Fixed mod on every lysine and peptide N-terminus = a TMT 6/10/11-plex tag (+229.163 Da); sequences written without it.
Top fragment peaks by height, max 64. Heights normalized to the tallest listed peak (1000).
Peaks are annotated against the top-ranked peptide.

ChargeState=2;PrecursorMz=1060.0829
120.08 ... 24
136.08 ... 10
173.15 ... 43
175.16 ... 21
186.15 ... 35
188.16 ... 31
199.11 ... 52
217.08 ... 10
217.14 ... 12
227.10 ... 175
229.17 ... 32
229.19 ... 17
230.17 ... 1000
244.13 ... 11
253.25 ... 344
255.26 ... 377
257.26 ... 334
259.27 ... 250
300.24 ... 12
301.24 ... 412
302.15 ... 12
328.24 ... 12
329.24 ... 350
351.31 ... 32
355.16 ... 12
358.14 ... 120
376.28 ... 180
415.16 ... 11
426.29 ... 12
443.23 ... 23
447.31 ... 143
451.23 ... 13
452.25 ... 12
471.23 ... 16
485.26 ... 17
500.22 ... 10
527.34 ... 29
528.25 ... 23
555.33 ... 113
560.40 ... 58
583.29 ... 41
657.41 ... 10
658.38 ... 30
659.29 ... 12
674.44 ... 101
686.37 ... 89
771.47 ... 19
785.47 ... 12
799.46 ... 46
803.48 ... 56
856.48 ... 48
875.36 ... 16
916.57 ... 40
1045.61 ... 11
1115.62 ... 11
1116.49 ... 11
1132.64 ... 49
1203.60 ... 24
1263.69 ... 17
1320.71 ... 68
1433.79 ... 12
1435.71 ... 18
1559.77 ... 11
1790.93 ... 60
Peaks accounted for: 230.17 -> tag ion | 301.24 -> a1 | 302.15 -> int MIG | 329.24 -> b1 | 358.14 -> int PEM | 376.28 -> y1 | 426.29 -> b2 | 447.31 -> y2 | 471.23 -> int PEMI | 527.34 -> a3 | 528.25 -> int PEMIG | 555.33 -> b3 | 560.40 -> y3 | 657.41 -> y4-NH3 | 658.38 -> a4 | 659.29 -> int PEMIGM | 674.44 -> y4 | 686.37 -> b4 | 771.47 -> a5 | 785.47 -> y5-H2O | 799.46 -> b5 | 803.48 -> y5 | 856.48 -> b6 | 916.57 -> y6 | 1045.61 -> y7 | 1115.62 -> y8-NH3 | 1132.64 -> y8 | 1203.60 -> b9 | 1263.69 -> y9 | 1320.71 -> y10 | 1433.79 -> y11 | 1559.77 -> b12 | 1790.93 -> y14
Match: VPEMIGMSELENLAK (prob. 0.99)
Modifications: only the fixed ones
Molecular formula: C87[13C]8H161N19[15N]2O28S2
Mass error: +2.0 ppm
Matched intensity: 61%
Bond coverage: 14 of 14
From protein: Oil body-associated protein 2A (KIW84_015179, A0A9D5BQ22)
Protein positions: 134-148
Taxon: Pisum sativum
Order not shown by the fragments: none

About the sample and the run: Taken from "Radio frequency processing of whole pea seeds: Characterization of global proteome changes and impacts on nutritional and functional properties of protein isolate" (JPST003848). Biological source: Lathyrus oleraceus subsp. oleraceus. Sample conditions: material: seed protein isolate. Digestion protease: trypsin. MS used: Q Exactive.